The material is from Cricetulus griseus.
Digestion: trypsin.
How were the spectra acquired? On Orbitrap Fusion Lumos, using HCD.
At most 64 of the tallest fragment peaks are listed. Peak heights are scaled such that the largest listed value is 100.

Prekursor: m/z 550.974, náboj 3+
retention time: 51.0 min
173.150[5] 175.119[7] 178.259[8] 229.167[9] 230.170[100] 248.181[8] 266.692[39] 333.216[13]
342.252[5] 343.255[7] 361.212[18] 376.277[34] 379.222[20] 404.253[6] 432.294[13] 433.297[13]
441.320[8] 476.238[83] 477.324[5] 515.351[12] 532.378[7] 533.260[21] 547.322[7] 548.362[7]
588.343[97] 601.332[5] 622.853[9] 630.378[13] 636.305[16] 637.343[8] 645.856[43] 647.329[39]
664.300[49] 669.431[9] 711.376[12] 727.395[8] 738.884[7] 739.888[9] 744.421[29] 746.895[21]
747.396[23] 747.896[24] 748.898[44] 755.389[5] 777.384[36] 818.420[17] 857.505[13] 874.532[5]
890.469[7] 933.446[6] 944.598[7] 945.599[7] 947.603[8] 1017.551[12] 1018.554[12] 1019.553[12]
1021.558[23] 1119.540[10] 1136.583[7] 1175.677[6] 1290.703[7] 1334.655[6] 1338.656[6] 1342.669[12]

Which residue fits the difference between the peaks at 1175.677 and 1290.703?
The spacing of 115.026 matches asparagine (N) with deamidation, whose residue mass is 115.027.

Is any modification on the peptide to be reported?
Yes. Modification list: a TMT 6/10/11-plex tag on the N-terminus, deamidation on N2 and a TMT 6/10/11-plex tag on K10.

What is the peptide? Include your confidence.
(+229.16)-MN(+0.98)GMLLNDRK(+229.16) (99%)

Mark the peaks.
| m/z | ion |
|---|---|
| 376.277 | y1+ |
| 532.378 | y2+ |
| 266.692 | y2++ |
| 874.532 | y5+ |
| 1175.677 | y8+ |
| 588.343 | y8++ |
| 1290.703 | y9+ |
| 645.856 | y9++ |
| 361.212 | b1+ |
| 476.238 | b2+ |
| 533.260 | b3+ |
| 664.300 | b4+ |
| 777.384 | b5+ |
| 890.469 | b6+ |
| 1119.540 | b8+ |
| 515.351 | y2-NH3+ |
| 630.378 | y3-NH3+ |
| 744.421 | y4-NH3+ |
| 857.505 | y5-NH3+ |
| 637.343 | y9-NH3++ |
| 333.216 | a1+ |
| 636.305 | a4+ |
| 230.170 | tag ion |

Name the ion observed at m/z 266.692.
The ion observed at m/z 266.692 is y2++. It represents the last 2 residues (RK), charge 2+.

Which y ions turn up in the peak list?
y1, y2, y5, y8 and y9.